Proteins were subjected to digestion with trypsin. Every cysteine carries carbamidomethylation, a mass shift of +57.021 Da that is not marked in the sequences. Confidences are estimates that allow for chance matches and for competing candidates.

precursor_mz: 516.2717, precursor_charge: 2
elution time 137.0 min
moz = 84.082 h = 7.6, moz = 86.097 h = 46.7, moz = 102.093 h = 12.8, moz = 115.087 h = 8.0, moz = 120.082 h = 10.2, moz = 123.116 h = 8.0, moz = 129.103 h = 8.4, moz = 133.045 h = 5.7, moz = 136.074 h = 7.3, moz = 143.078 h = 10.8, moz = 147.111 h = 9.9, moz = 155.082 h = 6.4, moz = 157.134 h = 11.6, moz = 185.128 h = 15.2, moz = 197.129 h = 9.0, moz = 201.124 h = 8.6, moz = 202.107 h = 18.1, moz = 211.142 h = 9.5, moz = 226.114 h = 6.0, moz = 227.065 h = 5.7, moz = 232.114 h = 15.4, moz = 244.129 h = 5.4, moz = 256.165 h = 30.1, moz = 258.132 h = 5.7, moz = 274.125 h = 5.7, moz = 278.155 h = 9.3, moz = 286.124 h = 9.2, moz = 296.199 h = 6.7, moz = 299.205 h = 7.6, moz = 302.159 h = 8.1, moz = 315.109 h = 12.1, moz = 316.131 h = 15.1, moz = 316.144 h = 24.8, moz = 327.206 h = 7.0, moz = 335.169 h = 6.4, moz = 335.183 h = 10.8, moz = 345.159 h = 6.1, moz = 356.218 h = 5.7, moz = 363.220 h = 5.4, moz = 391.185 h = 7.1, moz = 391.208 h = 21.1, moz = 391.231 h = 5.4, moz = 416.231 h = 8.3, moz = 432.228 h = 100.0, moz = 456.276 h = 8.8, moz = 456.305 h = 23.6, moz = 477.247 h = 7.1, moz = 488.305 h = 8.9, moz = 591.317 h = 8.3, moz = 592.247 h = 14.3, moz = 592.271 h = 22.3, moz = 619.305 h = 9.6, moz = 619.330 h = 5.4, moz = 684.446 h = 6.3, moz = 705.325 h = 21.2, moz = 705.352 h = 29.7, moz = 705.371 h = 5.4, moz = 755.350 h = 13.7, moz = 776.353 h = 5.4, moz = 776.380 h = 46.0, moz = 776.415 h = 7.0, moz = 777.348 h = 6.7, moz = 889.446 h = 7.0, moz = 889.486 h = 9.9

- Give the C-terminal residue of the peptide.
  K, lysine.

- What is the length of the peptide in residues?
  Number of residues: 10.

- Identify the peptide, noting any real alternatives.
  AALALCPGMK
Match confidence: 90%

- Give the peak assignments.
  - 147.111: y1
- 278.155: y2
- 335.169: y3
- 432.228: y4
- 592.247: y5
- 705.352: y6
- 776.380: y7
- 889.446: y8
- 143.078: b2
- 256.165: b3
- 327.206: b4
- 129.103: y1-H2O
- 115.087: a2
- 299.205: a4
- 286.124: internal-PGM
- 315.109: internal-CPG
- 345.159: internal-ALC
- 84.082: imm(K-NH3)
- 86.097: imm(L/I)
- 133.045: imm(C(cam))

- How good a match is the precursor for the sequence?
  m/z (calc) = 516.2725; error = -1.5 ppm.